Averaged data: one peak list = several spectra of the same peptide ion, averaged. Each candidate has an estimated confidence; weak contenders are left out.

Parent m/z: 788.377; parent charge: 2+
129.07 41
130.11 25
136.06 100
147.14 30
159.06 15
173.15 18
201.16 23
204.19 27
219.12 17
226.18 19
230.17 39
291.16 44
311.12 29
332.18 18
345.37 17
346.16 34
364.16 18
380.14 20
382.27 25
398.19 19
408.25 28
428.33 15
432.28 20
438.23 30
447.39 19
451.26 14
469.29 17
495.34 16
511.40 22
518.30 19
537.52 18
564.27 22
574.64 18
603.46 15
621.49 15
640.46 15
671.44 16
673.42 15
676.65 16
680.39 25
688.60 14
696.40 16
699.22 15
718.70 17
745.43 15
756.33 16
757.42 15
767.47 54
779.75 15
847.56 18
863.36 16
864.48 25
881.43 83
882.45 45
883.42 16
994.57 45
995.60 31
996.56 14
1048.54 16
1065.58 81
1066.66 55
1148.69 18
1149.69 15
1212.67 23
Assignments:
147.14: y1 +K
204.19: y2 +G
291.16: y3 +S
438.23: y4 +F
680.39: y6 +NQ
767.47: y7 +S
881.43: y8 +N
994.57: y9 +L
1065.58: y10 +A
1212.67: y11 +M[Oxidation]
688.60: y12++ +Y
201.16: b2 +LS
364.16: b3 +Y
511.40: b4 +M[Oxidation]
129.07: y1-H2O
864.48: y8-NH3
1048.54: y10-NH3
346.16: b3-H2O
564.27: b5-H2O
173.15: a2
136.06: imm. Y
882.45: y8 M+1
995.60: y9 M+1
1066.66: y10 M+1
Rank 1: LSYM[Oxidation]ALNSNQFSGK [secure]
Modified residues: oxidation on M4; Residues whose order the peaks leave open: L1-S2, N9-Q10

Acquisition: Species: Zea mays. Ion dissociation was performed by HCD. Expect fragment mass errors of up to 0.5 m/z.